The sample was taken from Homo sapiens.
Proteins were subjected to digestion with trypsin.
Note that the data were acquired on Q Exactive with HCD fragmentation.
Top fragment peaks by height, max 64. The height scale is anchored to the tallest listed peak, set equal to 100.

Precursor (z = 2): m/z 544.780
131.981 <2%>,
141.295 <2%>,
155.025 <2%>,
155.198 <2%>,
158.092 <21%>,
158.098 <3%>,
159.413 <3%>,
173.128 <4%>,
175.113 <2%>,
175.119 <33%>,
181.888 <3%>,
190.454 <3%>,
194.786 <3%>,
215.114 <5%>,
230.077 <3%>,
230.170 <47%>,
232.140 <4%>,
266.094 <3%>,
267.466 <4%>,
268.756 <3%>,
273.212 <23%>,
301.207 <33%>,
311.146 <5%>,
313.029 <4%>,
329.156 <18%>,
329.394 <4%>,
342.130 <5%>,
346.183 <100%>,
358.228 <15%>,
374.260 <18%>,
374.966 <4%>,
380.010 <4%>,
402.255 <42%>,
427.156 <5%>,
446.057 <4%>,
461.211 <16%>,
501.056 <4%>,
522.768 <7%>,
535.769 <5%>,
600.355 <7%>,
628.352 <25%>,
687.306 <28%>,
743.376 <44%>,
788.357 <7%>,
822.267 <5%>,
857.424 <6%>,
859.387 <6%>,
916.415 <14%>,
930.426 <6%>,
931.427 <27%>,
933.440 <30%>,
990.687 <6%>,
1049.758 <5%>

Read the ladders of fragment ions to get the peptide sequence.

Neutral mass 1087.545 Da (precursor m/z 544.780, 2+).

With water plus a proton (19.018) as the starting point, the y ladder from the C-terminus reads:
y1 175.119: +156.101 = R
y2 232.140: +57.021 = G
y3 346.183: +114.043 = N
y4 461.211: +115.028 = D
y6 687.306: +226.095 = a gap that may be E + P (this step gives no order)
y7 788.357: +101.051 = T
Step from the final y ion to the whole peptide (MH+): 300.20 = A with the terminal +229.16

The b series goes from the N-terminus, and its starting value is a proton (1.007):
b1 301.207: +300.200 = A with the terminal +229.16
b2 402.255: +101.048 = T
b4 628.352: +226.097 = a gap that may be E + P (this step gives no order)
b5 743.376: +115.024 = D
b6 857.424: +114.048 = N
Whole peptide (MH+, less water) minus the last b ion: 213.12 = a gap that may be G + R, or N + V (this step gives no order)

Putting the steps together: [+229.1629]-AT{226.097}DNGR. This is not a full sequence.

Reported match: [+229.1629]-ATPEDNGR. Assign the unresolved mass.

- PE: calculated 226.095, observed 226.097
The whole peptide comes to 1087.546 Da, against 1087.545 measured.

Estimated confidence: firm, 99%
Assigned peaks:
158.092 → y1-NH3
175.119 → y1
215.114 → y2-NH3
230.077 → int DN
230.170 → whole tag
232.140 → y2
273.212 → a1
301.207 → b1
329.156 → y3-NH3
342.130 → int PED
346.183 → y3
374.260 → a2
402.255 → b2
461.211 → y4
600.355 → a4
628.352 → b4
687.306 → y6
743.376 → b5
788.357 → y7
857.424 → b6